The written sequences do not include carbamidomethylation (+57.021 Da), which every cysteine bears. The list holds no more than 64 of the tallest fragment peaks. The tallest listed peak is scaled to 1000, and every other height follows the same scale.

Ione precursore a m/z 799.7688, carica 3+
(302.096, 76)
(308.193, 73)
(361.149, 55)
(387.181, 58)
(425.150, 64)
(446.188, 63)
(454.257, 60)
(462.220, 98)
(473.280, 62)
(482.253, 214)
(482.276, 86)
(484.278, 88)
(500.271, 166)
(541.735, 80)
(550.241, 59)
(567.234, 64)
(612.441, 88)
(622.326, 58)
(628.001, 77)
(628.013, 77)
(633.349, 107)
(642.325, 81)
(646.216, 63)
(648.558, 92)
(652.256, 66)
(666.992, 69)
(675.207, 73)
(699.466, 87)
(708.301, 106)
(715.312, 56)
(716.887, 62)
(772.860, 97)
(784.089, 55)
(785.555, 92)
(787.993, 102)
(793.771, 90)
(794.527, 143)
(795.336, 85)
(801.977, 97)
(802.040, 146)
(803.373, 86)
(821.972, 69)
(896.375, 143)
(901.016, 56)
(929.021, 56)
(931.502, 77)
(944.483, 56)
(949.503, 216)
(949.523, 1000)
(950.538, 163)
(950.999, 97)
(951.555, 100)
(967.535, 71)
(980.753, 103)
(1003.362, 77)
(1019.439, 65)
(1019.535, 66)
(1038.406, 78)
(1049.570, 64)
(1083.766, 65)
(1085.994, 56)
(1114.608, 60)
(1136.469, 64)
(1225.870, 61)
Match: GLESLPPLRPQQNPVLPVTGER
Posterior probability: 60%
Peak assignments:
- 462.220: y4
- 967.535: y9
- 484.278: y9++
- 901.016: y16++
- 949.523: y17++
- 1049.570: y19++
- 387.181: b4
- 500.271: b5
- 482.276: b9++
- 950.538: y9-NH3
- 482.253: b5-H2O
- 473.280: b9-H2O++
- 793.771: precursor-H2O+++
- 308.193: internal LPP

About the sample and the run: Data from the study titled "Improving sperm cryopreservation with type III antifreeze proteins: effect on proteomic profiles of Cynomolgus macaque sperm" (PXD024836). The sample: organism: Macaca fascicularis; material: sperm. The peptides come from proteins digested with trypsin. Mass spectrometer: timsTOF Pro.